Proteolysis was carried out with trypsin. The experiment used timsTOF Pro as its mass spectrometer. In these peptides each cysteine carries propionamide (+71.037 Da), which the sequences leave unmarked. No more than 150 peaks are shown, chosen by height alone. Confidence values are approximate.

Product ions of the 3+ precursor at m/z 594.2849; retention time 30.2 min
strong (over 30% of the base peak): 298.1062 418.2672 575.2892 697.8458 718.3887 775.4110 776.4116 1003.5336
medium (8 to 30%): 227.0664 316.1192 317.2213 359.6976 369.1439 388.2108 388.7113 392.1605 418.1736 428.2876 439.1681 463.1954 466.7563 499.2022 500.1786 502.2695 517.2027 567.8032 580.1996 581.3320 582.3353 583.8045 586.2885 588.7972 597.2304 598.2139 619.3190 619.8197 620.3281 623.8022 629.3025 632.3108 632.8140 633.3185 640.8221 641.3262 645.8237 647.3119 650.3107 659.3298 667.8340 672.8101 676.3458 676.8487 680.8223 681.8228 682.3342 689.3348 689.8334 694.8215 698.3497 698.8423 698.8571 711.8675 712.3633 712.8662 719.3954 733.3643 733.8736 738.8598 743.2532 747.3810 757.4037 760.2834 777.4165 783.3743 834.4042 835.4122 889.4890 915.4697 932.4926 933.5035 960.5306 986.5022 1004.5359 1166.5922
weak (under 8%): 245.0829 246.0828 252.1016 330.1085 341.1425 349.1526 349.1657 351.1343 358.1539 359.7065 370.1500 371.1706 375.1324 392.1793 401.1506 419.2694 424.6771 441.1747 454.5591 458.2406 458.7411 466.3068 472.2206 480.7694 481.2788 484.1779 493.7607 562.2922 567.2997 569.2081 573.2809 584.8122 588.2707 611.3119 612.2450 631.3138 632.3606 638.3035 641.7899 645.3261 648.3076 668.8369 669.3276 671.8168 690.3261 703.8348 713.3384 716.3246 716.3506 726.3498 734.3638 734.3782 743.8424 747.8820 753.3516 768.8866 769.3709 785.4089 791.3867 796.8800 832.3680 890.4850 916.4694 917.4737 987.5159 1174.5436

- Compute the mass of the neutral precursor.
  With 1.00728 as the proton mass, (m/z − 1.00728) × 3 = 1779.833 Da.

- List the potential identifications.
  EDAANNYAR(cit)GHYTIGK (0.90)

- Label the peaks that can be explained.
  317.2213 = y3, 418.2672 = y4, 581.3320 = y5, 718.3887 = y6, 359.6976 = y6++, 775.4110 = y7, 388.2108 = y7++, 932.4926 = y8, 466.7563 = y8++, 1003.5336 = y9, 502.2695 = y9++, 1166.5922 = y10, 583.8045 = y10++, 640.8221 = y11++, 697.8458 = y12++, 733.3643 = y13++, 768.8866 = y14++, 316.1192 = b3, 757.4037 = y7-H2O, 915.4697 = y8-NH3, 458.2406 = y8-NH3++, 986.5022 = y9-NH3, 493.7607 = y9-NH3++, 575.2892 = y10-NH3++, 632.3108 = y11-NH3++, 689.3348 = y12-NH3++, 227.0664 = b2-H2O, 298.1062 = b3-H2O, 369.1439 = b4-H2O, 597.2304 = b6-H2O, 598.2139 = b6-NH3, 760.2834 = b7-H2O, 588.2707 = prec-H2O+++, 349.1526 = int(NYA), 358.1539 = int(GHY), 371.1706 = int(AANN), 392.1605 = int(NNY), 463.1954 = int(ANNY), 370.1500 = b4-H2O iso1, 388.7113 = y7++ iso1, 419.2694 = y4 iso1, 582.3353 = y5 iso1, 632.8140 = y11-NH3++ iso1, 633.3185 = y11-NH3++ iso2, 641.3262 = y11++ iso1, 689.8334 = y12-NH3++ iso1, 698.3497 = y12++ iso1, 698.8571 = y12++ iso2, 719.3954 = y6 iso1, 776.4116 = y7 iso1, 777.4165 = y7 iso2, 916.4694 = y8-NH3 iso1, 917.4737 = y8-NH3 iso2, 933.5035 = y8 iso1, 1004.5359 = y9 iso1

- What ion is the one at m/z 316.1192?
  The ion b3 accounts for m/z 316.1192: the first 3 residues (EDA), charge 1+.